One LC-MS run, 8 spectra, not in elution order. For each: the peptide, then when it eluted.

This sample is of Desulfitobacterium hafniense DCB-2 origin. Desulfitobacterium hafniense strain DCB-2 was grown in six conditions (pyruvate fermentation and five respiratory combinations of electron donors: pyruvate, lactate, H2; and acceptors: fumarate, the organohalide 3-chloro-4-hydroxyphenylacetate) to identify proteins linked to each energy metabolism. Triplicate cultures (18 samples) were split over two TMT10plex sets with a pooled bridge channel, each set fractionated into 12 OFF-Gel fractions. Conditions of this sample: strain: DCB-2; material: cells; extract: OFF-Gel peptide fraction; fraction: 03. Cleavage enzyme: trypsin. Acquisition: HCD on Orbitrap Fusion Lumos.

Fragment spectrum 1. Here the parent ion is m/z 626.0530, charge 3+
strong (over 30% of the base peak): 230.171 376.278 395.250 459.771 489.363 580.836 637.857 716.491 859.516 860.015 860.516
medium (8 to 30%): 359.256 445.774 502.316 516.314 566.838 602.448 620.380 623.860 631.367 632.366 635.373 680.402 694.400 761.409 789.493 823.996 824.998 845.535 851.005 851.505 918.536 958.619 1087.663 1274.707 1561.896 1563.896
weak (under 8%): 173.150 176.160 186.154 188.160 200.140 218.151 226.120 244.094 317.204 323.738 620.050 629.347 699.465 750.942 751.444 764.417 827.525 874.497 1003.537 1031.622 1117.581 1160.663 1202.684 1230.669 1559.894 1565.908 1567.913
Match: [+229.1629]-SK[+229.1629]DEIENLLK[+229.1629]
Conf.: secure
Other contenders: none found
Identified fragments:
mz,ion
230.171,intact tag
244.094,internal EN
317.204,b1
376.278,y1
395.250,b3++
459.771,b4++
489.363,y2
516.314,b5++
580.836,b6++
602.448,y3
620.050,p-H2O+++
620.380,p-NH3+++
629.347,b7-NH3++
637.857,b7++
694.400,b8++
699.465,y4-NH3
716.491,y4
750.942,b9++
751.444,b9++ isotope
789.493,b3
827.525,y5-H2O
845.535,y5
918.536,b4
958.619,y6
1031.622,b5
1087.663,y7
1160.663,b6
1202.684,y8
1274.707,b7
Retention time: 90.5 min

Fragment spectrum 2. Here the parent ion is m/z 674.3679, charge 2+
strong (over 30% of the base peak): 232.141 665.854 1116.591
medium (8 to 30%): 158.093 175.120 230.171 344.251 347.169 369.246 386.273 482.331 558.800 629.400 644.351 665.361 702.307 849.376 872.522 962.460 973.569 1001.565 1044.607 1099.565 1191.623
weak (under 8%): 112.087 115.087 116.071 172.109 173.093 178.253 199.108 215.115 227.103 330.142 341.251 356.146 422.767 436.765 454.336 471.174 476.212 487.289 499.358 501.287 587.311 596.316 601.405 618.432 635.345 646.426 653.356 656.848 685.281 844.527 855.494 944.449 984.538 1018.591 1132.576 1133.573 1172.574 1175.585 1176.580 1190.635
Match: [+229.1629]-RLFPEEDGR
Conf.: secure
Other contenders: none found
Identified fragments:
mz,ion
112.087,R-NH3 immonium
158.093,y1-NH3
175.120,y1
199.108,internal PE-CO
215.115,y2-NH3
227.103,internal PE
230.171,intact tag
232.141,y2
330.142,y3-NH3
347.169,y3
356.146,internal PEE
386.273,b1
436.765,b5++
471.174,internal PEED
476.212,y4
482.331,b2-NH3
499.358,b2
501.287,b6++
558.800,b7++
587.311,b8++
618.432,a3
629.400,b3-NH3
646.426,b3
665.361,p-H2O++
665.854,p-NH3++
685.281,y6-NH3
702.307,y6
844.527,a5
849.376,y7
855.494,b5-NH3
872.522,b5
944.449,y8-H2O
962.460,y8
973.569,a6
984.538,b6-NH3
1001.565,b6
1099.565,b7-NH3
1116.591,b7
Retention time: 66.0 min

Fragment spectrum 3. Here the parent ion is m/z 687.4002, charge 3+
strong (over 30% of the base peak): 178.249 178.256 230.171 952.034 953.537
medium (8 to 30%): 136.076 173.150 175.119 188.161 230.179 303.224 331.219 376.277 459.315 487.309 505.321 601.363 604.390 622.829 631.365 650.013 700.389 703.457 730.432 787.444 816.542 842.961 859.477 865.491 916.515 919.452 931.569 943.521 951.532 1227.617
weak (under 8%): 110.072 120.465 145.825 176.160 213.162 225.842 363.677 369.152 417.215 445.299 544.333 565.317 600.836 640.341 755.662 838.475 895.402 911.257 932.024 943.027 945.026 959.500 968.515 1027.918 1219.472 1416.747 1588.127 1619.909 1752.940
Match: [+229.1629]-TGVGSVENRDIVVEK[+229.1629]
Conf.: secure
Other contenders: none found
Identified fragments:
mz,ion
230.171,intact tag
303.224,a1
331.219,b1
376.277,y1
459.315,a3
487.309,b3
505.321,y2
544.333,b4
565.317,b9++
601.363,y8++
604.390,y3
622.829,b10++
631.365,b5
703.457,y4
730.432,b6
787.444,y12++
816.542,y5
842.961,b14++
859.477,b7
865.491,y14++
931.569,y6
1227.617,b10-NH3
Retention time: 73.0 min

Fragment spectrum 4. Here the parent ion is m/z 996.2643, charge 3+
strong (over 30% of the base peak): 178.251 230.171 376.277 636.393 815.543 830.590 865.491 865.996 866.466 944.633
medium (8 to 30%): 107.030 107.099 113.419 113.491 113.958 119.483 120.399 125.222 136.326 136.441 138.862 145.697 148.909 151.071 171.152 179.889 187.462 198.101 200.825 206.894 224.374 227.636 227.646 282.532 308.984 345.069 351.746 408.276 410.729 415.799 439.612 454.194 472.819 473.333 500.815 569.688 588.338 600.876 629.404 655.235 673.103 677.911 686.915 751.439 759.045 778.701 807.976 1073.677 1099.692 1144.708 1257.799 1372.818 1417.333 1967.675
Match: [+229.1629]-LK[+229.1629]DGAGVTATELDIAENPK[+229.1629]K[+229.1629]
Conf.: secure
Other contenders: none found
Identified fragments:
mz,ion
230.171,intact tag
376.277,y1
408.276,b3++
415.799,y3++
472.819,y4++
500.815,b6++
600.876,b8++
629.404,y7++
636.393,b9++
677.911,b10-H2O++
686.915,b10++
751.439,b11++
807.976,b12++
815.543,b3
830.590,y3
865.491,b13++
865.996,b13++ isotope
944.633,y4
1073.677,y5
1099.692,b7
1144.708,y6
1257.799,y7
1372.818,b10
Retention time: 85.9 min

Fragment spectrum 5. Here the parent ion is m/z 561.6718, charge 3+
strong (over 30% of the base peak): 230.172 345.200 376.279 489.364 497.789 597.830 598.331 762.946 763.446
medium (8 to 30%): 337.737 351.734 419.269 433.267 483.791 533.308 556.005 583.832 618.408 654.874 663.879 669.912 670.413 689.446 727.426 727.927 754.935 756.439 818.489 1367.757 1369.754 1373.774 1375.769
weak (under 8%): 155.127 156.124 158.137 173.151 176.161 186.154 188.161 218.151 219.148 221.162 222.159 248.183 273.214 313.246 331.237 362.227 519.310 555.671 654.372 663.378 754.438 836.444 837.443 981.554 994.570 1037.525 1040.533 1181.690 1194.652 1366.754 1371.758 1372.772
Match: [+229.1629]-DK[+229.1629]YEAELK[+229.1629]
Conf.: secure
Other contenders: none found
Identified fragments:
mz,ion
230.172,intact tag
345.200,b1
351.734,b2++
376.279,y1
433.267,b3++
489.364,y2
497.789,b4++
533.308,b5++
555.671,p-H2O+++
597.830,b6++
598.331,b6++ isotope
618.408,y3
654.372,b7++
654.874,b7++ isotope
669.912,y7++
670.413,y7++ isotope
689.446,y4
818.489,y5
981.554,y6
994.570,b4
1194.652,b6
Retention time: 69.4 min

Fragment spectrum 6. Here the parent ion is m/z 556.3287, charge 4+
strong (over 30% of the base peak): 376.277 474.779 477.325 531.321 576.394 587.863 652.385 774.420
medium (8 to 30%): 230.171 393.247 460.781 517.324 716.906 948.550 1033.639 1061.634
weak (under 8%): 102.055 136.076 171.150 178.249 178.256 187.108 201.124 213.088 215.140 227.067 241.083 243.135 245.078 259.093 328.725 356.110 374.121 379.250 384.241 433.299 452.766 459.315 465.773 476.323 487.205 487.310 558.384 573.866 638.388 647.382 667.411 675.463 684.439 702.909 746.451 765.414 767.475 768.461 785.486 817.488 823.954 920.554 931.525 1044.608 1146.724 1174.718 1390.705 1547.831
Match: [+229.1629]-RNALTYLLEEDVVTK[+229.1629]
Conf.: secure
Other contenders: none found
Identified fragments:
mz,ion
102.055,E immonium
136.076,Y immonium
201.124,internal VT
215.140,internal LT
227.067,internal ED-H2O
230.171,intact tag
241.083,internal EE-H2O
243.135,internal LE
245.078,internal ED
259.093,internal EE
356.110,internal EED-H2O
374.121,internal EED
376.277,y1
384.241,b5-H2O++
393.247,b5++
459.315,y2-H2O
465.773,b6-H2O++
474.779,b6++
477.325,y2
487.205,internal LEED
531.321,b7++
558.384,y3-H2O
576.394,y3
587.863,b8++
652.385,b9++
667.411,b4-NH3
675.463,y4
684.439,b4
716.906,b10++
765.414,b11-H2O++
767.475,b5-H2O
768.461,b5-NH3
774.420,b11++
785.486,b5
823.954,b12++
920.554,a6
931.525,b6-NH3
948.550,b6
1033.639,a7
1044.608,b7-NH3
1061.634,b7
1146.724,a8
1174.718,b8
1547.831,b11
Retention time: 104.4 min

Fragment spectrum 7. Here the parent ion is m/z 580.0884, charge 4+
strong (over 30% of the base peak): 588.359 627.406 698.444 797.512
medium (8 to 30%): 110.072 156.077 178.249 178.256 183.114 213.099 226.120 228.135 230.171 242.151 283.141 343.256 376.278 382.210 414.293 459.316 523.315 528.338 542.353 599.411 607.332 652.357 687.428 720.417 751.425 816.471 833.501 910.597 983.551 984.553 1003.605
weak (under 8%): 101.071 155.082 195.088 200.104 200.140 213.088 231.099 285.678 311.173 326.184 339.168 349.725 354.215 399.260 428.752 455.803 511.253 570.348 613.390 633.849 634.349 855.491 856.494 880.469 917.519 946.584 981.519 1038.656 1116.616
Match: [+229.1629]-LAGGVAVIQVGAATEVEM[+15.9949]K[+229.1629]
Conf.: secure
Other contenders: none found
Identified fragments:
mz,ion
101.071,Q immonium
200.104,internal GAA
200.140,internal QV-CO
213.088,internal TE-H2O
228.135,internal QV
230.171,intact tag
231.099,internal TE
242.151,internal IQ
343.256,b1
376.278,y1
414.293,b2
459.316,y2-CH4SO
523.315,y2
528.338,b4
588.359,y3-CH4SO
599.411,a5
627.406,b5
634.349,y3-H2O
652.357,y3
687.428,y4-CH4SO
698.444,b6
751.425,y4
797.512,b7
816.471,y5-CH4SO
880.469,y5
910.597,b8
917.519,y6-CH4SO
981.519,y6
1038.656,b9
1116.616,y9-CH4SO
Retention time: 101.3 min

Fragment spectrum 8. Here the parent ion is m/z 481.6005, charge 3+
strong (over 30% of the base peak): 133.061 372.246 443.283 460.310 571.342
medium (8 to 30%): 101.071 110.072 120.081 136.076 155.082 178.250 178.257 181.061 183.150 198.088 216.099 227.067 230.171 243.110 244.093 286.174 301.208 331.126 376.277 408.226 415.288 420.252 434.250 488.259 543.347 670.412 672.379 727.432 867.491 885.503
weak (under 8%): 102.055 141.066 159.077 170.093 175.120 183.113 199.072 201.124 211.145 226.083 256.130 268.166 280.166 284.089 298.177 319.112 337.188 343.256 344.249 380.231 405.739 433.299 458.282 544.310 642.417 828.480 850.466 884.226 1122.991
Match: [+229.1629]-AAAQVGTGPLSQN
Conf.: secure
Other contenders: none found
Identified fragments:
mz,ion
101.071,Q immonium
133.061,y1
141.066,internal GT-H2O
155.082,internal GP
159.077,internal GT
183.113,internal LS-H2O
183.150,internal PL-CO
198.088,internal SQ-H2O
201.124,internal LS
211.145,internal PL
216.099,internal SQ
230.171,intact tag
243.110,y2-H2O
244.093,y2-NH3
256.130,internal TGP
268.166,internal GPL
280.166,internal PLS-H2O
298.177,internal PLS
301.208,b1
331.126,y3-NH3
344.249,a2
372.246,b2
415.288,a3
443.283,b3
543.347,a4
571.342,b4
642.417,a5
670.412,b5
727.432,b6
828.480,b7
867.491,b8-H2O
885.503,b8
Retention time: 72.4 min